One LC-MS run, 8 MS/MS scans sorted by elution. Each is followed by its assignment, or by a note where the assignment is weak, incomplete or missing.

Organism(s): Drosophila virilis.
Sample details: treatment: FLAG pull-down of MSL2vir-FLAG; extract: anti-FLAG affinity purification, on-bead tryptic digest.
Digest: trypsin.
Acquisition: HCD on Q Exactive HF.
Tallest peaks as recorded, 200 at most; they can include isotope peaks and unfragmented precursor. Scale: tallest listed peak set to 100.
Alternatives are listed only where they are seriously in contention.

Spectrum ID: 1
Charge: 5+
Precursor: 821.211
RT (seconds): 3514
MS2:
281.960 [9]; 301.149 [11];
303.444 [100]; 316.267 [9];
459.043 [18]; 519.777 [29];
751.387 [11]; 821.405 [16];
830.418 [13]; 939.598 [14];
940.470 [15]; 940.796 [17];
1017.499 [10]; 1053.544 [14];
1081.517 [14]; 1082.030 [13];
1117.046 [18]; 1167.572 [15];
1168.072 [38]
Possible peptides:
1. TQAQSSNKPVQLPTNTATAQNFDYKNVDFRQFQGGAK at M+2: 45%
2. TQAQSSN[Deamidated]KPVQLPTNTATAQNFDYKNVDFRQFQGGAK at M+1: 5%
3. TQAQSSNKPVQLPTN[Deamidated]TATAQNFDYKNVDFRQFQGGAK at M+1: 5%
Labelled peaks (first sequence): 519.777 (y9++) | 1017.499 (y17++) | 1081.517 (y18++ +Q) | 1117.046 (y19++ +A) | 1167.572 (y20++ +T) | 1053.544 (y28+++) | 301.149 (b3 +TQA) | 1168.072 (y20++ M+1)

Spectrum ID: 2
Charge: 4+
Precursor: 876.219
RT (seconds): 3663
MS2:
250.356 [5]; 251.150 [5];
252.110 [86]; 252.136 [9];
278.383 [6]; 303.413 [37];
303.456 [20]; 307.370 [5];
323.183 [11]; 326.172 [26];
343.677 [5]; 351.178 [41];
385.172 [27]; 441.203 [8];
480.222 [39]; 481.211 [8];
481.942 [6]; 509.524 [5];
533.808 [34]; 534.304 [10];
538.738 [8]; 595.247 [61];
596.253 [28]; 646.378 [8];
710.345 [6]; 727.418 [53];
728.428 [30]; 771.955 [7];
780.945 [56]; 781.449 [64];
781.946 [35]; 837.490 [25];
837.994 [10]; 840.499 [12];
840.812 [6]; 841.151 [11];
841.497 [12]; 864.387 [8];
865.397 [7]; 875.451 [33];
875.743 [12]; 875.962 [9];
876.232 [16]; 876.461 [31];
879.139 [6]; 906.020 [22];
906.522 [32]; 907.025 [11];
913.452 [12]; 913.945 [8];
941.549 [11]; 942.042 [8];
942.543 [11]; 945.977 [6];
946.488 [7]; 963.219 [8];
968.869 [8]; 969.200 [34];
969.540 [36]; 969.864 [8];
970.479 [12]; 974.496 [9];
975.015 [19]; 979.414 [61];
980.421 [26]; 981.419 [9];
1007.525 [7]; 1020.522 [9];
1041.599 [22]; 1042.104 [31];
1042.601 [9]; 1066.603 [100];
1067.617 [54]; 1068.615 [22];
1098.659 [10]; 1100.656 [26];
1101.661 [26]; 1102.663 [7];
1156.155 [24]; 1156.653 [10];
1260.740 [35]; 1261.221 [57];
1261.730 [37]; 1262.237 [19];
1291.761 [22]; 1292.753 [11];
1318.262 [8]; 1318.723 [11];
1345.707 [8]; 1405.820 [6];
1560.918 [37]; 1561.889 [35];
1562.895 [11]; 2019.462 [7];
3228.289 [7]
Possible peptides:
1. GGHVEDPTADPLDISLAHLPATPKPELPAQQKR at M+3: 99%
Labelled peaks: 727.418 (y6) | 840.499 (y7 +L) | 1066.603 (y9 +PE) | 533.808 (y9++) | 1291.761 (y11 +PK) | 646.378 (y11++) | 780.945 (y14++ +PAT) | 837.490 (y15++ +L) | 906.020 (y16++ +H) | 941.549 (y17++ +A) | 1041.599 (y19++ +SL) | 1260.740 (y23++) | 840.812 (y23+++) | 968.869 (y27+++) | 252.110 (b3 +GGH) | 351.178 (b4 +V) | 480.222 (b5 +E) | 595.247 (b6 +D) | 864.387 (b9 +PTA) | 979.414 (b10 +D) | 538.738 (b11++ +P) | 913.452 (b18++) | 771.955 (y14-H2O++) | 481.211 (b10-H2O++) | 323.183 (a4) | 251.150 (int(HL)) | 326.172 (int(DPL)) | 385.172 (int(DPTA)) | 534.304 (y9++ M+1) | 596.253 (b6 M+1) | 781.449 (y14++ M+1) | 781.946 (y14++ M+2) | 837.994 (y15++ M+1) | 841.151 (y23+++ M+1) | 841.497 (y7 M+1) | 865.397 (b9 M+1) | 906.522 (y16++ M+1) | 907.025 (y16++ M+2) | 942.042 (y17++ M+1) | 942.543 (y17++ M+2) | 969.200 (y27+++ M+1) | 969.540 (y27+++ M+2) | 980.421 (b10 M+1) | 981.419 (b10 M+2) | 1042.104 (y19++ M+1) | 1042.601 (y19++ M+2)

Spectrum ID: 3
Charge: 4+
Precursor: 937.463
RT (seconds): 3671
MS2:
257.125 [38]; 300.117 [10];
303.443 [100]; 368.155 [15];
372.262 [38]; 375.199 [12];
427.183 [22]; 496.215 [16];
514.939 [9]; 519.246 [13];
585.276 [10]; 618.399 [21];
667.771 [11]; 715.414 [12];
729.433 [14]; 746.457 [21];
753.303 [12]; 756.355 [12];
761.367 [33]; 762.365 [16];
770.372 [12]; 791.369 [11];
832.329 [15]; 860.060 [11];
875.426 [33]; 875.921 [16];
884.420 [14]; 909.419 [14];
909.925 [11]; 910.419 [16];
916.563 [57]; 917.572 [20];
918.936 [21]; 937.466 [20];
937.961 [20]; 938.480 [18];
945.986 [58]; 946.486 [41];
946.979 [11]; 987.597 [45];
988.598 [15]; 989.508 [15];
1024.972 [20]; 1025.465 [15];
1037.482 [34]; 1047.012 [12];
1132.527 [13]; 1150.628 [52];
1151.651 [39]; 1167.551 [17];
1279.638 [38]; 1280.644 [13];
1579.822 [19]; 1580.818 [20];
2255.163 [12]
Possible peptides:
1. QQQQQERQLEQDLDSPDVDANEYAGIQFVKPK at M+2: 90%
Labelled peaks: 372.262 (y3 +KPK) | 618.399 (y5 +FV) | 746.457 (y6 +Q) | 916.563 (y8 +GI) | 987.597 (y9 +A) | 1579.822 (y14) | 945.986 (y17++ +PDV) | 989.508 (y18++ +S) | 1047.012 (y19++ +D) | 257.125 (b2 +QQ) | 884.420 (b14++) | 729.433 (y6-NH3) | 368.155 (b3-NH3) | 496.215 (b4-NH3) | 909.419 (b7-NH3) | 1037.482 (b8-NH3) | 519.246 (b8-NH3++) | 918.936 (b15-H2O++) | 1024.972 (b17-H2O++) | 300.117 (int(DSP)) | 427.183 (int(PDVD)) | 910.419 (b7-NH3 M+1) | 917.572 (y8 M+1) | 946.486 (y17++ M+1) | 988.598 (y9 M+1) | 1025.465 (b17-H2O++ M+1) | 1580.818 (y14 M+1)

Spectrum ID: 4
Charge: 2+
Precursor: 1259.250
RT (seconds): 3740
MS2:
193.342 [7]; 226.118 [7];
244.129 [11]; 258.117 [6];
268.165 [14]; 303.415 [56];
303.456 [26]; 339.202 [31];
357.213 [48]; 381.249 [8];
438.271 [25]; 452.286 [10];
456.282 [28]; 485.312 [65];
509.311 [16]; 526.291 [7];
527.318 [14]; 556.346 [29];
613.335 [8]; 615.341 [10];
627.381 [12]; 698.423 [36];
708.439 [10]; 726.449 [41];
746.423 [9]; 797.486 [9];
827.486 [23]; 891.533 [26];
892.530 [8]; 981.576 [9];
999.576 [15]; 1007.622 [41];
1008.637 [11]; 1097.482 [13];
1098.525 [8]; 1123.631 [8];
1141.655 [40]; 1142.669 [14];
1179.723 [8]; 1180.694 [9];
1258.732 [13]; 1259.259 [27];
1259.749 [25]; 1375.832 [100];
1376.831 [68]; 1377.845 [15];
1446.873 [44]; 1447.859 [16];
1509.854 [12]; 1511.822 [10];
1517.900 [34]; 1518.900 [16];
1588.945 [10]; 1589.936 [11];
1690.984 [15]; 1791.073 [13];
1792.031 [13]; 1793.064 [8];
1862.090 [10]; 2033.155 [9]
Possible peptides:
1. AATLVAKATTAAAPVTAPLVAAAPVAAK at M+1: 99%
Labelled peaks: 485.312 (y5) | 556.346 (y6 +A) | 627.381 (y7 +A) | 698.423 (y8 +A) | 797.486 (y9 +V) | 1007.622 (y11 +PL) | 1179.723 (y13 +TA) | 1375.832 (y15 +PV) | 1446.873 (y16 +A) | 1517.900 (y17 +A) | 1588.945 (y18 +A) | 1862.090 (y21 +ATT) | 244.129 (b3 +AAT) | 357.213 (b4 +L) | 456.282 (b5 +V) | 527.318 (b6 +A) | 726.449 (b8 +KA) | 827.486 (b9 +T) | 999.576 (b11 +TA) | 1141.655 (b13 +AA) | 1509.854 (b17) | 226.118 (b3-H2O) | 339.202 (b4-H2O) | 438.271 (b5-H2O) | 509.311 (b6-H2O) | 708.439 (b8-H2O) | 981.576 (b11-H2O) | 1123.631 (b13-H2O) | 746.423 (b17-H2O++) | 268.165 (int(APV)) | 381.249 (int(APLV)) | 452.286 (int(PLVAA)) | 1142.669 (b13 M+1) | 1376.831 (y15 M+1) | 1377.845 (y15 M+2) | 1518.900 (y17 M+1) | 1589.936 (y18 M+1)

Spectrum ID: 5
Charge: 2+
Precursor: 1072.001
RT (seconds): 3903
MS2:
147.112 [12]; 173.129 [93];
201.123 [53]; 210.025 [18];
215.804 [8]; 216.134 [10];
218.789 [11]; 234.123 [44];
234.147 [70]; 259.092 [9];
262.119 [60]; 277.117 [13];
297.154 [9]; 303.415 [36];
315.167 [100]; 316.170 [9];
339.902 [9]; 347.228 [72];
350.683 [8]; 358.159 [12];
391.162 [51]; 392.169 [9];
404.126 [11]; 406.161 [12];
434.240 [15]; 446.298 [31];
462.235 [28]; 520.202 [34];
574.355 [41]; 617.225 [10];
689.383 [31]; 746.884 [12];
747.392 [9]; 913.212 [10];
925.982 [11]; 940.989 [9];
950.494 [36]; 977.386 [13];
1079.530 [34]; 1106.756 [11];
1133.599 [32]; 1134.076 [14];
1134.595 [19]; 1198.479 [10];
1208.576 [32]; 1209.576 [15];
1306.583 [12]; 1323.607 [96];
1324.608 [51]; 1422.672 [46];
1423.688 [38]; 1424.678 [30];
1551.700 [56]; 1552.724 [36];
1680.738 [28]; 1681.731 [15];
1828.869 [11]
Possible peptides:
1. SINFEEVDEENFDQVISK at M+1: 99%
Labelled peaks: 147.112 (y1 +K) | 234.147 (y2 +S) | 347.228 (y3 +I) | 446.298 (y4 +V) | 574.355 (y5 +Q) | 689.383 (y6 +D) | 950.494 (y8 +NF) | 1079.530 (y9 +E) | 1208.576 (y10 +E) | 1323.607 (y11 +D) | 1422.672 (y12 +V) | 1551.700 (y13 +E) | 201.123 (b2 +SI) | 315.167 (b3 +N) | 462.235 (b4 +F) | 216.134 (y2-H2O) | 1306.583 (y11-NH3) | 297.154 (b3-H2O) | 173.129 (a2) | 434.240 (a4) | 234.123 (int(NF-CO)) | 259.092 (int(EE)) | 262.119 (int(NF)) | 277.117 (int(FE)) | 358.159 (int(EEV)) | 391.162 (int(NFE)) | 406.161 (int(FEE)) | 520.202 (int(NFEE)) | 316.170 (b3 M+1) | 392.169 (int(NFE) M+1) | 1209.576 (y10 M+1) | 1324.608 (y11 M+1) | 1423.688 (y12 M+1)

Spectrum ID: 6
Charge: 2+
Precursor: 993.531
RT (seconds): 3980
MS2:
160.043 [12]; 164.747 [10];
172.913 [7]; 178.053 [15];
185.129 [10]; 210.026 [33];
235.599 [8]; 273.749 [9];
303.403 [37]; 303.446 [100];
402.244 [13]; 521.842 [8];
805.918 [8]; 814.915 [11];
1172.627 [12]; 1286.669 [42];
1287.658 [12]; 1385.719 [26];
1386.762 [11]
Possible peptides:
1. LAIGNMVNTEEVQAIVQR at M+1: 90%
Labelled peaks: 402.244 (y3 +VQR) | 1172.627 (y10) | 1286.669 (y11 +N) | 1385.719 (y12 +V) | 185.129 (b2 +LA)

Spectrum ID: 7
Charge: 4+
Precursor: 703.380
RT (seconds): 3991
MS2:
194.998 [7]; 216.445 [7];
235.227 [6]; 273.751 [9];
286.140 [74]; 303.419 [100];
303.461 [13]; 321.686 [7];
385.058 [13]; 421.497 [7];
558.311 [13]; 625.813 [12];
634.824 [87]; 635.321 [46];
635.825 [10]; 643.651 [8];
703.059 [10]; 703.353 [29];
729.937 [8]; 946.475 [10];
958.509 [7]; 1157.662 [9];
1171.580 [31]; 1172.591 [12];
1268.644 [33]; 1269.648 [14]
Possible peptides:
1. GIDVPDIKLVVQYTPPQTTADFVHR at M+1: 60%
Labelled peaks: 558.311 (y4) | 946.475 (y8) | 1171.580 (y10 +PQ) | 1268.644 (y11 +P) | 634.824 (y11++) | 286.140 (b3 +GID) | 625.813 (y11-H2O++) | 635.321 (y11++ M+1) | 635.825 (y11++ M+2) | 1172.591 (y10 M+1) | 1269.648 (y11 M+1)

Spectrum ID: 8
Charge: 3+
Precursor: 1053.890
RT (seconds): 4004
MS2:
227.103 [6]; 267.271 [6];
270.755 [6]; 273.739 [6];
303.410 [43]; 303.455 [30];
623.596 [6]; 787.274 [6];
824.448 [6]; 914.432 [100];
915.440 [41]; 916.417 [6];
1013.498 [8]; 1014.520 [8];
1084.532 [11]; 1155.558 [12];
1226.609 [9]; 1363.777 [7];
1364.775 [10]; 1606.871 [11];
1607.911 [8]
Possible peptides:
1. KVEPAAVEVIDLVNEPEVAAAVPNTPNSER at M+2: 90%
Labelled peaks: 914.432 (y8) | 1013.498 (y9 +V) | 1084.532 (y10 +A) | 1155.558 (y11 +A) | 1226.609 (y12 +A) | 824.448 (b8) | 1363.777 (b13) | 1606.871 (b15 +NE) | 227.103 (int(EP)) | 915.440 (y8 M+1) | 1364.775 (b13 M+1)